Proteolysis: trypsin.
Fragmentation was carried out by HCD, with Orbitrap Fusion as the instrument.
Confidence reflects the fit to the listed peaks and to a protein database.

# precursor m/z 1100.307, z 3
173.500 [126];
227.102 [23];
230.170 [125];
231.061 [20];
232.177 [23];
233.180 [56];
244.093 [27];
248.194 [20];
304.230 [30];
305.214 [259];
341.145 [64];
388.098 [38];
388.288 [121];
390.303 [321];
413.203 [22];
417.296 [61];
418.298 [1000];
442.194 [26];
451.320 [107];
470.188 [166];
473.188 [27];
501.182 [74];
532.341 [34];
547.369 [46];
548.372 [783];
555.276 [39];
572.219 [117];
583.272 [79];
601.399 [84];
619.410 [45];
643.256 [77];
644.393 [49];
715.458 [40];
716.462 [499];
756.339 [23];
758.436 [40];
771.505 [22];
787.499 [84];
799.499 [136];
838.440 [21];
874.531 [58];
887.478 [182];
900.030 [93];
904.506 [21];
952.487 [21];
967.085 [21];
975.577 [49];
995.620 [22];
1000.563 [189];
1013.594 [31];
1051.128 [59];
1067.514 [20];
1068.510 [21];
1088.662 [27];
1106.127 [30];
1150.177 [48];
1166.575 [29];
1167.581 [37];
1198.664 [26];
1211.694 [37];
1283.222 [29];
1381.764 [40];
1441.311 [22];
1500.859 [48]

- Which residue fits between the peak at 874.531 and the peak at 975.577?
  Observed difference: 101.046. Matching residue: threonine (T). Residue mass: 101.048.

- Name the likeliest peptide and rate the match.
  [TMTpro]-IPENEIPTPAK[TMTpro]PVTDLTSAPAPK[TMTpro] [0.99]

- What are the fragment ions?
  451.32 = y(1); 548.37 = y(2); 619.41 = y(3); 716.46 = y(4); 787.50 = y(5); 874.53 = y(6); 975.58 = y(7); 1088.66 = y(8); 1500.86 = y(12); 967.09 = y(13)++; 1051.13 = y(15)++; 1150.18 = y(17)++; 1441.31 = y(22)++; 418.30 = b(1); 644.39 = b(3); 758.44 = b(4); 887.48 = b(5); 1000.56 = b(6); 1198.66 = b(8); 900.03 = b(11)++; 1106.13 = b(15)++; 601.40 = y(3)-H2O; 1283.22 = b(19)-H2O++; 390.30 = a(1); 227.10 = internal PE; 244.09 = internal EN; 341.15 = internal PEN; 413.20 = internal PVTD; 470.19 = internal PENE; 583.27 = internal PENEI; 799.50 = internal PTPAK[TMTpro]; 305.21 = cleaved tag

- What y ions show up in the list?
  y1, y2, y3, y4, y5, y6, y7, y8, y12, y13, y15, y17 and y22.

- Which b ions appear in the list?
  b1, b3, b4, b5, b6, b8, b11 and b15.

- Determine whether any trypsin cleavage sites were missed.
  Missed sites: 0.